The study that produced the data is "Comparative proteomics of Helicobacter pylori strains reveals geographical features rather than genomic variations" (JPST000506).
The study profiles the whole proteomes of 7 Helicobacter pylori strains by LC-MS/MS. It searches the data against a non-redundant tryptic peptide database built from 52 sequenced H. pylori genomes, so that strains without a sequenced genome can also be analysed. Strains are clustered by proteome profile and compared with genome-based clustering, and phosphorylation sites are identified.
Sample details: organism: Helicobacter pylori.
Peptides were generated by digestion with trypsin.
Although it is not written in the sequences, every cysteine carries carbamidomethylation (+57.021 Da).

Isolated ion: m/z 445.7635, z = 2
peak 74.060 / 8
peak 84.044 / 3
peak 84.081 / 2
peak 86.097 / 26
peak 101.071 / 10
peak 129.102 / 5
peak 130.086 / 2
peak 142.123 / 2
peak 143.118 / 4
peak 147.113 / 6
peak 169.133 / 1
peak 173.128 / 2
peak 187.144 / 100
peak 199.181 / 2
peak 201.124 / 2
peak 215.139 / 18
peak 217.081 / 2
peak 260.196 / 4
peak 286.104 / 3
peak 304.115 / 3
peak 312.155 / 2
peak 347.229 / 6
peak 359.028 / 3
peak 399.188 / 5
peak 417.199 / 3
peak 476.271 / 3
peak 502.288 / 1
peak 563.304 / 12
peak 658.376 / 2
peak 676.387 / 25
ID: TLLSESLK 99%
PTMs: none
Calculated monoisotopic mass: 889.5120 Da
Mass error: +0.4 ppm
Intensity explained: 88%
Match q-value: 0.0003
Observed mass: 889.512 Da
Order taken from the database: T1-L2
Matched peaks: 74.06 = a1; 84.04 = immonium E-H2O; 84.08 = immonium K-NH3; 86.10 = immonium L/I; 129.10 = y1-H2O; 130.09 = y1-NH3; 147.11 = y1; 173.13 = LS-CO internal; 187.14 = a2; 201.12 = LS internal; 215.14 = b2; 217.08 = SE internal; 260.20 = y2; 286.10 = SES-H2O internal; 304.12 = SES internal; 347.23 = y3; 417.20 = LSES internal; 476.27 = y4; 563.30 = y5; 658.38 = y6-H2O; 676.39 = y6